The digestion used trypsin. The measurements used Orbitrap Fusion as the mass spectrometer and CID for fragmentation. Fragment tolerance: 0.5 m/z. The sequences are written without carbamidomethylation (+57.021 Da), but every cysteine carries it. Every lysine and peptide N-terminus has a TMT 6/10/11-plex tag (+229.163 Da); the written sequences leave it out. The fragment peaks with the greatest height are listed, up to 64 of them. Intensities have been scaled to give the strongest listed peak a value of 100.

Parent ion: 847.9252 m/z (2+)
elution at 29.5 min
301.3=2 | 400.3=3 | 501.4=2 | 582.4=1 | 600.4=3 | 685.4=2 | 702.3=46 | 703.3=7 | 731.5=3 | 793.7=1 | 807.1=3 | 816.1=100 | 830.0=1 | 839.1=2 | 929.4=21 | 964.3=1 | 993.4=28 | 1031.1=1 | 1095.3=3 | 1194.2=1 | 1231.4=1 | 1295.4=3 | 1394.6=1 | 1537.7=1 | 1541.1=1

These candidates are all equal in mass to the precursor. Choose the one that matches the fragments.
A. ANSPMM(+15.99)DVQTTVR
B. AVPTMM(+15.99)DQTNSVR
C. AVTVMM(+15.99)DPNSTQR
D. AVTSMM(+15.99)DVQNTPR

C, sequence AVTVMM(+15.99)DPNSTQR. Matched b and y ion counts: 3 for A, 4 for B, 12 for C and 6 for D.

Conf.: near certain
Annotated peaks: y6 = 702.3, y9 +MM(+15.99)D = 1095.3, y11 +TV = 1295.4, b2 +AV = 400.3, b3 +T = 501.4, b4 +V = 600.4, b5 +M = 731.5, b7 +M(+15.99)D = 993.4